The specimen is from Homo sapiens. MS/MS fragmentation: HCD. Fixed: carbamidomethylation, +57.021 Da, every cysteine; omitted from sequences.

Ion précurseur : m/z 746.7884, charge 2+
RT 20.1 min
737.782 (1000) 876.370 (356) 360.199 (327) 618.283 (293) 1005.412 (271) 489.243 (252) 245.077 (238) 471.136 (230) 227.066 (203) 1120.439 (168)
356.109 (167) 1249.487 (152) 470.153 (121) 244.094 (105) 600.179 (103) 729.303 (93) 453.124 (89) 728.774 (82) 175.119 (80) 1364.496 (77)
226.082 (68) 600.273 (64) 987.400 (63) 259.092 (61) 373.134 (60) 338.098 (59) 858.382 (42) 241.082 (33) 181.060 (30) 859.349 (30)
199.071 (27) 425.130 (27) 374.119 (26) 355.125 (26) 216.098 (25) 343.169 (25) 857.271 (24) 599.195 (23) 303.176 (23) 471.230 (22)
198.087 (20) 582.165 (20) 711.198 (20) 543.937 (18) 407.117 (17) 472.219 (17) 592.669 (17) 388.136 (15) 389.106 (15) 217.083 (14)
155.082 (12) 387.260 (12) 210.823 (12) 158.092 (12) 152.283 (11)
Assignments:
- y1 +R, 175.119
- y2 +Q, 303.176
- y3 +G, 360.199
- y4 +E, 489.243
- y5 +E, 618.283
- y7 +EE, 876.370
- y8 +E, 1005.412
- y9 +D, 1120.439
- y10 +E, 1249.487
- y11 +D, 1364.496
- b2 +QD, 244.094
- b3 +E, 373.134
- y1-NH3, 158.092
- y3-NH3, 343.169
- y4-H2O, 471.230
- y4-NH3, 472.219
- y5-H2O, 600.273
- y7-NH3, 859.349
- y8-H2O, 987.400
- b2-H2O, 226.082
- b2-NH3, 227.066
- b3-H2O, 355.125
- b3-NH3, 356.109
- b4-H2O, 470.153
- b4-NH3, 471.136
- b5-H2O, 599.195
- b5-NH3, 600.179
- b7-H2O, 857.271
- a2, 216.098
- precursor-H2O^2+, 737.782
- internal DE-CO, 217.083
- internal EE-H2O, 241.082
- internal DE, 245.077
- internal EE, 259.092
- internal EDE, 374.119
- internal EEE, 388.136
Proposed peptide: QDEDEEEEEGQR - very high
Theoretical neutral mass: 1491.5597 Da
Error: +1.7 ppm
Share of listed intensity explained: 88%
Cleavages seen: 10 of 11
Protein match: NSFL1 cofactor p47 (NSFL1C, Q9UNZ2)
Protein positions: 82-93
Species: Homo sapiens
Observed mass: 1491.562 Da
Order not shown by the fragments: none